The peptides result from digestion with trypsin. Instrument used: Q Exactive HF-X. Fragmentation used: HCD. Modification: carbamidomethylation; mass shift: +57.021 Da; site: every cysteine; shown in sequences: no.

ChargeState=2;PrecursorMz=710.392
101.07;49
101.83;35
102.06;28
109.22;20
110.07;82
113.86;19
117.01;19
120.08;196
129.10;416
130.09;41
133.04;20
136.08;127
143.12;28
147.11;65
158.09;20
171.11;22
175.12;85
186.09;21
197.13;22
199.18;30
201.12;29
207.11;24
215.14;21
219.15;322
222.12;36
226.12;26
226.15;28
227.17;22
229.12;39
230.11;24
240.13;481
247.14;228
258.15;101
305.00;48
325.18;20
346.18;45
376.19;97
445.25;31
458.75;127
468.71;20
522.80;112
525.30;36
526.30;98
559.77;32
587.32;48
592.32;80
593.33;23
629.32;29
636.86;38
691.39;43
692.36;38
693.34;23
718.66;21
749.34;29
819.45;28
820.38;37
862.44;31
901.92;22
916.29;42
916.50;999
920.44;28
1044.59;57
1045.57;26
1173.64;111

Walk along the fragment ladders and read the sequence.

Since the precursor at m/z 710.392 has charge 2+, its neutral mass is 1418.769 Da.

For the y series, read from the C-terminus and start from water plus a proton (19.018):
y1 175.12: +156.10 = R
y3 346.18: +171.06 = possibly G + N (order not shown)
y4 445.25: +99.07 = V
y5 592.32: +147.07 = F
y6 691.39: +99.07 = V
y7 819.45: +128.06 = Q
y8 916.50: +97.05 = P
y9 1044.59: +128.09 = K
y10 1173.64: +129.05 = E
Difference between MH+ and the last y ion: 246.14 = possibly F + V (order not shown)

The b ions, taken from the N-terminus, build up from a proton (1.007):
b2 247.14: +246.13 = possibly F + V (order not shown)
b3 376.19: +129.05 = E

Sequence with mass gaps: <246.13>EKPQVFV<171.06>R.

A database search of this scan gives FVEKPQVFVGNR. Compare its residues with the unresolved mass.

- FV: calculated 246.137, observed 246.13
- GN: calculated 171.064, observed 171.06
Calculated mass 1418.767 Da; observed 1418.769 Da.

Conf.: 0.99
Interpreted peaks: 101.07 Imm-Q | 102.06 Imm-E | 120.08 Imm-F | 158.09 y1-NH3+ | 175.12 y1+ | 201.12 VE-CO internal | 219.15 a2+ | 226.12 PQ internal | 226.15 KP internal | 229.12 VE internal | 240.13 EK-H2O internal | 247.14 b2+ | 258.15 EK internal | 325.18 PQV internal | 346.18 y3+ | 376.19 b3+ | 445.25 y4+ | 458.75 y8++ | 522.80 y9++ | 587.32 y10++ | 592.32 y5+ | 636.86 y11++ | 691.39 y6+ | 819.45 y7+ | 916.50 y8+ | 1044.59 y9+ | 1173.64 y10+